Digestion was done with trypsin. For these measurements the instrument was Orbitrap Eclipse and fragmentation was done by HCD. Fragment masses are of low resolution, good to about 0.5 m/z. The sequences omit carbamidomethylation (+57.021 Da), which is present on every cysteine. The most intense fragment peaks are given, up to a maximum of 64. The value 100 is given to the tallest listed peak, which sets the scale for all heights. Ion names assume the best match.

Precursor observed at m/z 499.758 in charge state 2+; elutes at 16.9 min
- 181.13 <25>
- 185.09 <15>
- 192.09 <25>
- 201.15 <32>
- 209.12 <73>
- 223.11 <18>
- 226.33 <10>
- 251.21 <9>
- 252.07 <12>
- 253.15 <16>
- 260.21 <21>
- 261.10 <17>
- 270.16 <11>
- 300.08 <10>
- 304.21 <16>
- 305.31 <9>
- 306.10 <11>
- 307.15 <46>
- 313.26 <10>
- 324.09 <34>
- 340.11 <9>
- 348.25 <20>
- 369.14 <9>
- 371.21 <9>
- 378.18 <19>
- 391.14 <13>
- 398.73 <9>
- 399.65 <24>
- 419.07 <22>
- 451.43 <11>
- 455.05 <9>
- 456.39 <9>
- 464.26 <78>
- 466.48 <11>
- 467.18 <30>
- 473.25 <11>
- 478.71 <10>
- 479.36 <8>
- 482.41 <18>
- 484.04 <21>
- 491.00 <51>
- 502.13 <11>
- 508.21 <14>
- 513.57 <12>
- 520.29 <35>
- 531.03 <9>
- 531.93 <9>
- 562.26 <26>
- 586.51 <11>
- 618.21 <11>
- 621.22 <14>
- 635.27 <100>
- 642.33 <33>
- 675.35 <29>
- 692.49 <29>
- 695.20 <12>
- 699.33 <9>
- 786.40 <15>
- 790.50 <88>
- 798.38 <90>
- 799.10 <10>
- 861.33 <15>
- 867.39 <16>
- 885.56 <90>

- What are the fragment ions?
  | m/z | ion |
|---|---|
| 307.15 | y(2) |
| 378.18 | y(3) |
| 562.26 | y(5) |
| 675.35 | y(6) |
| 790.50 | y(7) |
| 464.26 | y(8)^2+ |
| 209.12 | b(2) |
| 324.09 | b(3) |
| 508.21 | b(5) |
| 306.10 | b(3)-H2O |
| 181.13 | a(2) |
| 491.00 | precursor-H2O^2+ |

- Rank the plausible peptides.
  AHDLALACK
Est. probability: 99%

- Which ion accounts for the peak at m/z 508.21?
  The peak at m/z 508.21 is b(5): the first 5 residues (AHDLA), charge 1+.

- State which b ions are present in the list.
  b2, b3 and b5.